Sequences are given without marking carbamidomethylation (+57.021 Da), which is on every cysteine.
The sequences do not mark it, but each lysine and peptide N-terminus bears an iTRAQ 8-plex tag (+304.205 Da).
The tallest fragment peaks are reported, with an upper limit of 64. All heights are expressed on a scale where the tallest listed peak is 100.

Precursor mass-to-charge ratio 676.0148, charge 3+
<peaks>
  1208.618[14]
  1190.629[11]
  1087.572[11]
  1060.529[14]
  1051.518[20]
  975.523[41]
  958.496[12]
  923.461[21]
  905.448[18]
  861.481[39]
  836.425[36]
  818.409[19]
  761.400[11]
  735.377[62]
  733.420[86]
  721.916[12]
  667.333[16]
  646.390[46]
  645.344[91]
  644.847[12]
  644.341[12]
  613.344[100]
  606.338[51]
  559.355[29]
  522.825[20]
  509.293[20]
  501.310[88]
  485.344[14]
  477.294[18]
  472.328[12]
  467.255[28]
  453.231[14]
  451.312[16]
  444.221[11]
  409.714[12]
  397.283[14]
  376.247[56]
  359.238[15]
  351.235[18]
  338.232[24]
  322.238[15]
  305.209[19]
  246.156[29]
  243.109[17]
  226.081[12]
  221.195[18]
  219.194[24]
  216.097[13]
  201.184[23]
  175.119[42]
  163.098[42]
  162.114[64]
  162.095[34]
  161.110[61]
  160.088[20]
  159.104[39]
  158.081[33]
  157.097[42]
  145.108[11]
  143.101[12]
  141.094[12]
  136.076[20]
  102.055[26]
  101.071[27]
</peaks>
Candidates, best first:
1. ATEETSQNQSSSLLAR: 99%
Modified residues: only the fixed ones; Calculated monoisotopic mass: 2025.0281 Da; Precursor mass error: -2.7 ppm; Explained intensity: 39%; Cleavages seen: 15 of 15; Source protein: WW domain-containing protein (PTTT1_LOCUS19286, A0A8J9T4C9); Taxon: Phaeodactylum tricornutum; Stretches of unproven order: none
Fragment annotation:
101.071 Imm-Q
102.055 Imm-E
175.119 y1
246.156 y2
359.238 y3
376.247 b1
472.328 y4
477.294 b2
559.355 y5
606.338 b3
646.390 y6
733.420 y7
735.377 b4
818.409 b5-H2O
836.425 b5
861.481 y8
905.448 b6-H2O
923.461 b6
958.496 y9-NH3
975.523 y9
1051.518 b7
1190.629 y11

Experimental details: This sample is of Phaeodactylum tricornutum origin. Digested with trypsin. MS instrument: LTQ Orbitrap Velos.